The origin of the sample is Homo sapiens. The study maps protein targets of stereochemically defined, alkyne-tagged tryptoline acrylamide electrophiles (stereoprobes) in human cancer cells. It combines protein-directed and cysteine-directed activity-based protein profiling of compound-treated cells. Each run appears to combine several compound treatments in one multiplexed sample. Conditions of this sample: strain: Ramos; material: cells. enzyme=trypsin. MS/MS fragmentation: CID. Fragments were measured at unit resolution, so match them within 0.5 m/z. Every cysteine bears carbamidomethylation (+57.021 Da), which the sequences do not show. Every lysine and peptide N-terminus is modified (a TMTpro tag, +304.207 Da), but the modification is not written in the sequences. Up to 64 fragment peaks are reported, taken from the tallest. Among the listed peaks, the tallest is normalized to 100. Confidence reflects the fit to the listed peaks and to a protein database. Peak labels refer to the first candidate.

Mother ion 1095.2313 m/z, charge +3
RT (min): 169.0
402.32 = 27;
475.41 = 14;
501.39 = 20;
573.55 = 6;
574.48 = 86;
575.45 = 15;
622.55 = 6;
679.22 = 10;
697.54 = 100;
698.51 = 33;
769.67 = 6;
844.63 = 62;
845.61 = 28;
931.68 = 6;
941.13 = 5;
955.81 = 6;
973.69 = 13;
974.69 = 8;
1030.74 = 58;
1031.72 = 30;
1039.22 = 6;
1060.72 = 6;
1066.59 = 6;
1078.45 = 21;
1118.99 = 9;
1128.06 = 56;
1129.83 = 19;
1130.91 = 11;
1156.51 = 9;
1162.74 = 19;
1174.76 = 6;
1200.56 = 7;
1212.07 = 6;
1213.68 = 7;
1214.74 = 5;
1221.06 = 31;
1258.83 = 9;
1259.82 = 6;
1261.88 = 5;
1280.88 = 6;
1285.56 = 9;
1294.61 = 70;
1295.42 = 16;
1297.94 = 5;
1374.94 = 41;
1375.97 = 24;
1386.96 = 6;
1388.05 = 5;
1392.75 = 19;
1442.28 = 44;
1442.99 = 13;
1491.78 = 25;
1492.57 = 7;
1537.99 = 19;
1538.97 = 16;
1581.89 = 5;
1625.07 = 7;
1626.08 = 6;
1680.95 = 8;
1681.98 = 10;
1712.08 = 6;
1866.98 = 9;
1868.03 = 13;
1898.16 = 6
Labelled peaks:
ion	m/z
y3 +VQR	402.32
y4 +V	501.39
y6 +PV	697.54
y7 +F	844.63
y8 +E	973.69
y9 +G	1030.74
y10 +V	1129.83
y11 +E	1258.83
y12 +Q	1386.96
y16 2+	955.81
b2 +GL	475.41
b3 +V	574.48
b6 +PME	931.68
b7 +E	1060.72
b8 +N	1174.76
b9 +S	1261.88
b10 +I	1374.94
b11 +Y	1537.99
b12 +S	1625.07
b13 +S	1712.08
b14 +W	1898.16
b16 2+ +QE	1078.45
b18 2+ +VG	1156.51
b19 2+ +E	1221.06
b20 2+ +F	1294.61
b3 iso1	575.45
y6 iso1	698.51
y7 iso1	845.61
y8 iso1	974.69
y9 iso1	1031.72
y10 iso1	1130.91
y11 iso1	1259.82
b10 iso1	1375.97
y12 iso1	1388.05
b11 iso1	1538.97
b12 iso1	1626.08
Proposed sequence: GLVPMEENSIYSSWQEVGEFPVVVQR (confidence 0.99)
PTMs: only the fixed ones
Molecular formula: C142[13C]7H228N34[15N]2O45S
Matched intensity: 71%
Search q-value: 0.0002
Source protein: Docking protein 3 (DOK3, Q7L591)
Position in protein: 198-223